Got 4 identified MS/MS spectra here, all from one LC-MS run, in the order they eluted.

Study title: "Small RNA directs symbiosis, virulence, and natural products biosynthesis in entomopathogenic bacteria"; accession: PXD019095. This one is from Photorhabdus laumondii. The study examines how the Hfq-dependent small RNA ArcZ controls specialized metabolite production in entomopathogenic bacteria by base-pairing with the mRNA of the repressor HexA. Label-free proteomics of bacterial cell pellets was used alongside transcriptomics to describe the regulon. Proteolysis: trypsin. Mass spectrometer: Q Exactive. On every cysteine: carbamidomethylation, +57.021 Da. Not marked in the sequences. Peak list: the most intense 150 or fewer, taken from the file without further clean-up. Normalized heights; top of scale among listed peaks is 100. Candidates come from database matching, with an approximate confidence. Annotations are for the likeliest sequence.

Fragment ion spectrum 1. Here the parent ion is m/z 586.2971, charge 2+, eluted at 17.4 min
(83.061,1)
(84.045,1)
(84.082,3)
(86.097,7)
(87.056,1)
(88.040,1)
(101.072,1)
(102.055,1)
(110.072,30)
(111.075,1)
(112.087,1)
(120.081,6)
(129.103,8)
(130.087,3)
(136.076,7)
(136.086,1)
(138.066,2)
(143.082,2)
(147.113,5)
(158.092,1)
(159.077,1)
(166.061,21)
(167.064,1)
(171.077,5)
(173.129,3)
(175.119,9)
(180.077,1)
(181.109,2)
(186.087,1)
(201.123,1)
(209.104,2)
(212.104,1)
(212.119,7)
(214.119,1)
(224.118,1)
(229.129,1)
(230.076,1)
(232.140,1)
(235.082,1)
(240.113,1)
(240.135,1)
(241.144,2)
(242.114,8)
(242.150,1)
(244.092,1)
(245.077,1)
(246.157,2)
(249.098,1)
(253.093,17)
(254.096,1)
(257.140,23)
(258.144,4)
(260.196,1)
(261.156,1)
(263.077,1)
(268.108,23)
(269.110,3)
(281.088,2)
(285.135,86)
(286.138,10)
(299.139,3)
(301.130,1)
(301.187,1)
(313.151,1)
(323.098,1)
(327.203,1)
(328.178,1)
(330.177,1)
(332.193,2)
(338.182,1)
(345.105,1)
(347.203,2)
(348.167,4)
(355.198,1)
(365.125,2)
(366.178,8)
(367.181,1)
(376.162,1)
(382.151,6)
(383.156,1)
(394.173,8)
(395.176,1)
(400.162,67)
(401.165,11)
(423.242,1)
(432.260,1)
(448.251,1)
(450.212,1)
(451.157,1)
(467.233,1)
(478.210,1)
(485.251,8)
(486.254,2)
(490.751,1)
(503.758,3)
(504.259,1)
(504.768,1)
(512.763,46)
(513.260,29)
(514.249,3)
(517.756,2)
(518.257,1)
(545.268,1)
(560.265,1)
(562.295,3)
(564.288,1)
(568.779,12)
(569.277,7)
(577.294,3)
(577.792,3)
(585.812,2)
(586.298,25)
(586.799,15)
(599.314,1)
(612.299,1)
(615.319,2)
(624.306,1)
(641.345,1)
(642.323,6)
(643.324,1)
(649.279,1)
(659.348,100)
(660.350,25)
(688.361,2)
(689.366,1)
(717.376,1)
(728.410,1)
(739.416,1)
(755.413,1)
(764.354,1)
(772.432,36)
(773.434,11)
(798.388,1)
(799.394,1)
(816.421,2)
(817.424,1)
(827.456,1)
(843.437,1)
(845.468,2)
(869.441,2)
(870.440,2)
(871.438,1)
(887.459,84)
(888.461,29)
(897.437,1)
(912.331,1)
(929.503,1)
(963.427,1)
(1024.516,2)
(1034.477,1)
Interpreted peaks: 86.097 immonium L/I; 87.056 immonium N; 88.040 immonium D; 110.072 immonium H; 111.075 immonium H isotope; 112.087 immonium R-NH3; 120.081 immonium F; 158.092 y1-NH3; 175.119 y1; 212.104 PN internal; 229.129 y2-NH3; 246.157 y2; 253.093 HD internal; 254.096 HD internal isotope; 257.140 a2; 258.144 a2 isotope; 285.135 b2; 286.138 b2 isotope; 313.151 PNT internal; 330.177 y6²⁺; 347.203 y3; 366.178 HDI internal; 367.181 HDI internal isotope; 382.151 b3-H2O; 383.156 b3-H2O isotope; 400.162 b3; 401.165 b3 isotope; 448.251 y4; 503.758 y9-H2O²⁺; 504.259 y9-H2O²⁺ isotope; 504.768 y9-H2O²⁺ 2nd isotope; 512.763 y9²⁺; 513.260 y9²⁺ isotope; 545.268 y5-NH3; 562.295 y5; 577.294 prec-H2O²⁺; 577.792 prec-H2O²⁺ isotope; 586.298 prec²⁺; 586.799 prec²⁺ isotope; 642.323 y6-NH3; 643.324 y6-NH3 isotope; 659.348 y6; 660.350 y6 isotope; 755.413 y7-NH3; 772.432 y7; 773.434 y7 isotope; 869.441 y8-H2O; 870.440 y8-NH3; 871.438 y8-NH3 isotope; 887.459 y8; 888.461 y8 isotope; 1024.516 y9
Putative IDs:
  FHDIPNTTAR	very strong
Formula: C51H78N16O16
Precursor neutral mass: 1170.580 Da
Order taken from the database: none

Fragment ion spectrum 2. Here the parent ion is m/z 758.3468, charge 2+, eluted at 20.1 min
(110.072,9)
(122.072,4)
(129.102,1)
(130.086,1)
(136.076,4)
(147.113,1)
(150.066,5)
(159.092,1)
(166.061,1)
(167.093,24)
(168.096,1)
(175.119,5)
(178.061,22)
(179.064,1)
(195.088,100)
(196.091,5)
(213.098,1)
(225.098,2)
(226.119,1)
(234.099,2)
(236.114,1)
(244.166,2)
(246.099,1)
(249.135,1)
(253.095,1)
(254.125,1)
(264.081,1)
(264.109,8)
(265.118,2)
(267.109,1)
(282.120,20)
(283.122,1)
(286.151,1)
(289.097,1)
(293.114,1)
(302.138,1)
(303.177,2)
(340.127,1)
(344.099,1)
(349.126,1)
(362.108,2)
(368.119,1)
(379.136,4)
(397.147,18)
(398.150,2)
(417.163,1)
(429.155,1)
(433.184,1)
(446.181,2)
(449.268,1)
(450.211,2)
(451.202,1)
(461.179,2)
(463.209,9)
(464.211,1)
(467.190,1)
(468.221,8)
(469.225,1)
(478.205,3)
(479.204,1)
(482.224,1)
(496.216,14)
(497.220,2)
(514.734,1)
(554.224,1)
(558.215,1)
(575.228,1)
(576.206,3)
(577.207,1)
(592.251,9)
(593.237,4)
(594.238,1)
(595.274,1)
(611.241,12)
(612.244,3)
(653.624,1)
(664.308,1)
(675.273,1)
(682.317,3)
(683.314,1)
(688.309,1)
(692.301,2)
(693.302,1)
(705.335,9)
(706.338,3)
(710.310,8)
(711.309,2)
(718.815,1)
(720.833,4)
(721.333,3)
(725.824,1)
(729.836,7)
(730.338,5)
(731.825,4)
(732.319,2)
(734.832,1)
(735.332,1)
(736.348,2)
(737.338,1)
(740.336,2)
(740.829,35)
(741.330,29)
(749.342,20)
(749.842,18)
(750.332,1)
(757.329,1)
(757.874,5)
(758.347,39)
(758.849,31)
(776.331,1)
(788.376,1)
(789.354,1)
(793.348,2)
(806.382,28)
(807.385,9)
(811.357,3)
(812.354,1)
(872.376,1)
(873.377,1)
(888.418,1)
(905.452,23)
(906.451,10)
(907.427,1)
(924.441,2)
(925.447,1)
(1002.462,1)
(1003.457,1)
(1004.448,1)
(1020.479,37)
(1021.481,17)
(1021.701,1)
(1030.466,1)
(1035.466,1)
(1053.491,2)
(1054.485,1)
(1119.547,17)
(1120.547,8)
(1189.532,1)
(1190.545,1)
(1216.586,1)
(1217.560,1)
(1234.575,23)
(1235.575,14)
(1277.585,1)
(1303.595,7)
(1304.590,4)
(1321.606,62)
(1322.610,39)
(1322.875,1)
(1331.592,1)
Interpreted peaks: 110.072 immonium H; 167.093 a2; 168.096 a2 isotope; 175.119 y1; 195.088 b2; 196.091 b2 isotope; 225.098 HS internal; 254.125 a3; 264.109 b3-H2O; 282.120 b3; 283.122 b3 isotope; 286.151 y2-NH3; 289.097 CQ internal; 302.138 SDV internal; 303.177 y2; 340.127 HSD internal; 379.136 b4-H2O; 397.147 b4; 398.150 b4 isotope; 417.163 SDVD internal; 446.181 y3-NH3; 463.209 y3; 464.211 y3 isotope; 468.221 a5; 469.225 a5 isotope; 478.205 b5-H2O; 479.204 b5-H2O isotope; 496.216 b5; 497.220 b5 isotope; 575.228 y4-NH3; 592.251 y4; 593.237 b6-H2O; 594.238 b6-H2O isotope; 611.241 b6; 612.244 b6 isotope; 682.317 a7; 683.314 a7 isotope; 688.309 y5-NH3; 692.301 b7-H2O; 693.302 b7-H2O isotope; 705.335 y5; 706.338 y5 isotope; 710.310 b7; 711.309 b7 isotope; 720.833 y12-H2O²⁺; 721.333 y12-H2O²⁺ isotope; 729.836 y12²⁺; 730.338 y12²⁺ isotope; 749.342 prec-H2O²⁺; 749.842 prec-H2O²⁺ isotope; 750.332 prec-H2O²⁺ 2nd isotope; 758.347 prec²⁺; 758.849 prec²⁺ isotope; 788.376 y6-H2O; 789.354 y6-NH3; 793.348 b8-H2O; 806.382 y6; 807.385 y6 isotope; 811.357 b8; 812.354 b8 isotope; 888.418 y7-NH3; 905.452 y7; 906.451 y7 isotope; 924.441 b9; 925.447 b9 isotope; 1002.462 y8-H2O; 1003.457 y8-NH3; 1004.448 y8-NH3 isotope; 1020.479 y8; 1021.481 y8 isotope; 1035.466 b10-H2O; 1053.491 b10; 1054.485 b10 isotope; 1119.547 y9; 1120.547 y9 isotope; 1234.575 y10; 1235.575 y10 isotope; 1303.595 y11-H2O; 1304.590 y11-H2O isotope; 1321.606 y11; 1322.610 y11 isotope
Putative IDs:
  GHSDVDVTLECQR	very strong
Formula: C60H98N20O24S
Precursor neutral mass: 1514.679 Da
Order taken from the database: none

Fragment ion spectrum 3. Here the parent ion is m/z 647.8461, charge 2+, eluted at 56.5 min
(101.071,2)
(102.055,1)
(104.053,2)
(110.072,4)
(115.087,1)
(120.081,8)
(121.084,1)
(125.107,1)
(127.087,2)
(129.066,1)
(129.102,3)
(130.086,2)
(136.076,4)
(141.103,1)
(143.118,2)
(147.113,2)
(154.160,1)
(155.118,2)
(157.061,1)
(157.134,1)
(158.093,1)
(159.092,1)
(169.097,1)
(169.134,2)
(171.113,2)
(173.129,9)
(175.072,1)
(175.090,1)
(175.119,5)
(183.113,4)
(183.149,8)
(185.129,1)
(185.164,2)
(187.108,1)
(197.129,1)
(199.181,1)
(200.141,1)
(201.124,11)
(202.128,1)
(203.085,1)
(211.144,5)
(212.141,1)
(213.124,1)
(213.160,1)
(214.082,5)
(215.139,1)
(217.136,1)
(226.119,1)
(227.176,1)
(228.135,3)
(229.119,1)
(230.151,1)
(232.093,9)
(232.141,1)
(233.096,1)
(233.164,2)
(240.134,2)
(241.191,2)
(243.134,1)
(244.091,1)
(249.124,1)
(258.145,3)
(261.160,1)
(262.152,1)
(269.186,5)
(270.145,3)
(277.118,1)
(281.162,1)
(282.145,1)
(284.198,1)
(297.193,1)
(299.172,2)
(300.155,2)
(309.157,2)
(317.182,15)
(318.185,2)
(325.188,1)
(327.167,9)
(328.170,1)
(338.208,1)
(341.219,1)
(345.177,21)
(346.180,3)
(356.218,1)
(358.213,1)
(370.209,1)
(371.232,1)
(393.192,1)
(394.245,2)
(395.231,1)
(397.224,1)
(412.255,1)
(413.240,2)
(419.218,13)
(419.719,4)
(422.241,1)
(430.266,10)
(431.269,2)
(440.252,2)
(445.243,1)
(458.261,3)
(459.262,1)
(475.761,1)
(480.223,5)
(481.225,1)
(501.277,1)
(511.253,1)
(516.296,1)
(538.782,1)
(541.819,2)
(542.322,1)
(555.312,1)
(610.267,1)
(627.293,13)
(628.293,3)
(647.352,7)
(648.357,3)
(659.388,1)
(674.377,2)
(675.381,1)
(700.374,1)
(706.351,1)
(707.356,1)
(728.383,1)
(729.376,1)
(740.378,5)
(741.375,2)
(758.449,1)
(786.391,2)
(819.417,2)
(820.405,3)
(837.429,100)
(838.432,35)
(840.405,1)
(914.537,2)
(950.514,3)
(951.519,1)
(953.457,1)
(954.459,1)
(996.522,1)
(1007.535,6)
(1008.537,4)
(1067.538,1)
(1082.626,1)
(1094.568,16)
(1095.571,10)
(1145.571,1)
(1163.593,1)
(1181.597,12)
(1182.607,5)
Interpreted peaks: 104.053 immonium M; 120.081 immonium F; 121.084 immonium F isotope; 143.118 GL-CO internal; 157.061 SS-H2O internal; 158.093 y1-NH3; 171.113 GL internal; 173.129 a2; 175.072 SS internal; 175.119 y1; 183.113 b2-H2O; 183.149 LP-CO internal; 201.124 b2; 202.128 b2 isotope; 211.144 LP internal; 214.082 SSG-H2O internal; 232.093 SSG internal; 233.096 SSG internal isotope; 233.164 IF-CO internal; 240.134 SGL-H2O internal; 258.145 SGL internal; 261.160 IF internal; 262.152 y2; 270.145 b3-H2O; 317.182 a4; 318.185 a4 isotope; 327.167 b4-H2O; 328.170 b4-H2O isotope; 345.177 b4; 346.180 b4 isotope; 358.213 PIF internal; 393.192 y3; 419.218 y7²⁺; 419.719 y7²⁺ isotope; 430.266 a5; 431.269 a5 isotope; 440.252 b5-H2O; 445.243 PIFS internal; 458.261 b5; 459.262 b5 isotope; 475.761 y8²⁺; 480.223 y4; 481.225 y4 isotope; 538.782 y10-H2O²⁺; 555.312 b6; 610.267 y5-NH3; 627.293 y5; 628.293 y5 isotope; 740.378 y6; 741.375 y6 isotope; 819.417 y7-H2O; 820.405 y7-NH3; 837.429 y7; 838.432 y7 isotope; 950.514 y8; 951.519 y8 isotope; 1007.535 y9; 1008.537 y9 isotope; 1094.568 y10; 1095.571 y10 isotope; 1163.593 y11-H2O; 1181.597 y11; 1182.607 y11 isotope
Putative IDs:
  ISSGLPIFSMSR	very strong
Formula: C57H95N15O17S
Precursor neutral mass: 1293.678 Da
Order taken from the database: none

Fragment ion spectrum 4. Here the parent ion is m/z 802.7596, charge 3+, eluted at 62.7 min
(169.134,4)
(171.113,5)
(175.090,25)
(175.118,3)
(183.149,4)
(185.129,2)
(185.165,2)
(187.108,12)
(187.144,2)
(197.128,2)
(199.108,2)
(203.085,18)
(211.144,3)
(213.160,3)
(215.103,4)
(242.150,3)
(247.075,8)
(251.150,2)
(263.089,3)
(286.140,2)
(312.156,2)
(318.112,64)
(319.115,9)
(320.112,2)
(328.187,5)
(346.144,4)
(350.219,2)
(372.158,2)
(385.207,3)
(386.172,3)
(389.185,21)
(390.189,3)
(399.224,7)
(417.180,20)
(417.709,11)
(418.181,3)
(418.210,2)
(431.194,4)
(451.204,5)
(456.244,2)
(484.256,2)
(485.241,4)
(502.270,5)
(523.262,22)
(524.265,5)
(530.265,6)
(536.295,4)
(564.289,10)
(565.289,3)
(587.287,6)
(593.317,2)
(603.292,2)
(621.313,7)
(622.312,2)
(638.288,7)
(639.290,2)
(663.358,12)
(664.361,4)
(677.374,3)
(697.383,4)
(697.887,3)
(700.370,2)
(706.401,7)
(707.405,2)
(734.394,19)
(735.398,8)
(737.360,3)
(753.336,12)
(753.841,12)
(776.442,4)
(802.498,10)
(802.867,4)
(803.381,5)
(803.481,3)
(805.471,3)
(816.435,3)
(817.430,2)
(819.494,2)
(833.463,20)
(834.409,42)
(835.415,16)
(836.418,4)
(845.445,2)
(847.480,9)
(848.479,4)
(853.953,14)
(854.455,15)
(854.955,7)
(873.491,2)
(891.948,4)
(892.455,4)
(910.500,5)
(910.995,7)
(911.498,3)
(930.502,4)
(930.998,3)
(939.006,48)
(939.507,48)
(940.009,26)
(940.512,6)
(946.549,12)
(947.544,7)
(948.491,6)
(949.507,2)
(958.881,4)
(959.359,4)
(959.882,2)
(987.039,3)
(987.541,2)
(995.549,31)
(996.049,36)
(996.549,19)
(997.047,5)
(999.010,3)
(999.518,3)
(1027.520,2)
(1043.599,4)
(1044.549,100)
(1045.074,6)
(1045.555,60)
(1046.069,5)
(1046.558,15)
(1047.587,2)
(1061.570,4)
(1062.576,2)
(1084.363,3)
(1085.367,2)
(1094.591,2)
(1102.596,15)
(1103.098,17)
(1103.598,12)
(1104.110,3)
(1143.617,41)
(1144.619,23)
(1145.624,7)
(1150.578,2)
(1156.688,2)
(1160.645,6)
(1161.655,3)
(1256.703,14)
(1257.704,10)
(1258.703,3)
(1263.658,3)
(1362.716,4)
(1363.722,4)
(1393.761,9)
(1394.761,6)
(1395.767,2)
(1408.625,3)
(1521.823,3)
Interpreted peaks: 169.134 VP-CO internal; 171.113 LG internal; 175.090 a2; 175.118 y1; 183.149 PL-CO internal; 185.165 VL-CO internal; 187.108 DV-CO internal; 197.128 VP internal; 203.085 b2; 211.144 PL internal; 213.160 VL internal; 215.103 DV internal; 247.075 MD internal; 251.150 HI internal; 286.140 VDA internal; 312.156 PVD internal; 318.112 b3; 319.115 b3 isotope; 320.112 b3 2nd isotope; 328.187 DVL internal; 346.144 MDV internal; 350.219 HIV internal; 385.207 DVLG internal; 389.185 a4; 390.189 a4 isotope; 417.180 b4; 417.709 y7²⁺; 418.181 b4 isotope; 418.210 y7²⁺ isotope; 451.204 GQQH internal; 502.270 a5; 523.262 y4; 524.265 y4 isotope; 530.265 b5; 587.287 b6; 638.288 y5; 639.290 y5 isotope; 697.383 y12²⁺; 697.887 y12²⁺ isotope; 700.370 b7; 735.398 y20³⁺; 737.360 y6; 816.435 y14-H2O²⁺; 834.409 y7; 835.415 y7 isotope; 836.418 y7 2nd isotope; 845.445 y15-NH3²⁺; 853.953 y15²⁺; 854.455 y15²⁺ isotope; 854.955 y15²⁺ 2nd isotope; 910.500 y16²⁺; 910.995 y16²⁺ isotope; 911.498 y16²⁺ 2nd isotope; 939.006 y17²⁺; 939.507 y17²⁺ isotope; 940.009 y17²⁺ 2nd isotope; 940.512 y17²⁺ 3rd isotope; 987.039 y18-NH3²⁺; 987.541 y18-NH3²⁺ isotope; 995.549 y18²⁺; 996.049 y18²⁺ isotope; 996.549 y18²⁺ 2nd isotope; 997.047 y18²⁺ 3rd isotope; 1027.520 y9-NH3; 1044.549 y9; 1045.074 y19²⁺; 1045.555 y9 isotope; 1046.558 y9 2nd isotope; 1102.596 y20²⁺; 1103.098 y20²⁺ isotope; 1103.598 y20²⁺ 2nd isotope; 1104.110 y20²⁺ 3rd isotope; 1143.617 y10; 1144.619 y10 isotope; 1145.624 y10 2nd isotope; 1150.578 b11; 1256.703 y11; 1257.704 y11 isotope; 1258.703 y11 2nd isotope; 1263.658 b12; 1362.716 b13; 1363.722 b13 isotope; 1393.761 y12; 1394.761 y12 isotope; 1395.767 y12 2nd isotope; 1521.823 y13
Putative IDs:
  AMDVLGIGQQHIVPLPVDANYR	very strong
Formula: C107H172N30O31S
Precursor neutral mass: 2405.257 Da
Order taken from the database: A1-M2, G8-Q9, P14-L15, A19-Y21